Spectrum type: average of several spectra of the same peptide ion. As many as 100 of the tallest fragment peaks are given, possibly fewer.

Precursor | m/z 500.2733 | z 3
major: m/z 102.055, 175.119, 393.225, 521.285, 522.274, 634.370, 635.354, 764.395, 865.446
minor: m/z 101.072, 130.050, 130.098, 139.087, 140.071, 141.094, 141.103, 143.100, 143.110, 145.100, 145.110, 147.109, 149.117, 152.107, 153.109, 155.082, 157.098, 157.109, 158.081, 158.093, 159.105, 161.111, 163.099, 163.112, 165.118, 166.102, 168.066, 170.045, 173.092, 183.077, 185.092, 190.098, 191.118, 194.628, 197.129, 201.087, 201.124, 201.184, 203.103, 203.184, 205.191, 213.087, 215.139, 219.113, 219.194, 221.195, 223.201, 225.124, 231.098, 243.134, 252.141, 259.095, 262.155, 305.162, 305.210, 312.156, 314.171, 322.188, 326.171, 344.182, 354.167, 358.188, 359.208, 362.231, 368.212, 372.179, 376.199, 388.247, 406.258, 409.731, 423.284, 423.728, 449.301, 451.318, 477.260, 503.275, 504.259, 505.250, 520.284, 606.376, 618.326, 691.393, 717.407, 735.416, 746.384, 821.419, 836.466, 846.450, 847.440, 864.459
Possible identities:
  [iTRAQ8plex]-TDITELEAFR (confident)
PTMs: an iTRAQ 8-plex tag on the N-terminus
Calculated monoisotopic mass: 1497.7982 Da
Share of listed intensity explained: 73%
From protein: Dihydrolipoyllysine-residue acetyltransferase component of pyruvate dehydrogenase complex (aceF, P06959)
Protein positions: 432-441
Species: Escherichia coli
Order taken from the database: none
Fragment assignments:
102.055: imm E
157.109: y1-H2O
158.093: y1-NH3
173.092: EA-CO internal
175.119: y1
183.077: EA-H2O internal
191.118: AF-CO internal
197.129: IT-H2O internal
201.087: EA internal
203.103: TE-CO internal
213.087: TE-H2O internal
215.139: IT internal
219.113: AF internal
225.124: EL-H2O internal
231.098: TE internal
243.134: EL internal
305.162: y2-NH3
305.210: tag ion
314.171: LEA internal
322.188: y2
326.171: ITE-H2O internal
344.182: ITE internal
354.167: ELE-H2O internal
372.179: ELE internal
376.199: y3-NH3
393.225: y3
406.258: b1
503.275: b2-H2O
504.259: y4-H2O
505.250: y4-NH3
521.285: b2
522.274: y4
606.376: a3
618.326: y5-NH3
634.370: b3
635.354: y5
717.407: b4-H2O
735.416: b4
746.384: y6-H2O
764.395: y6
836.466: a5
846.450: b5-H2O
847.440: y7-H2O
864.459: b5
865.446: y7

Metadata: Source species: Escherichia coli. The fragments were produced by HCD.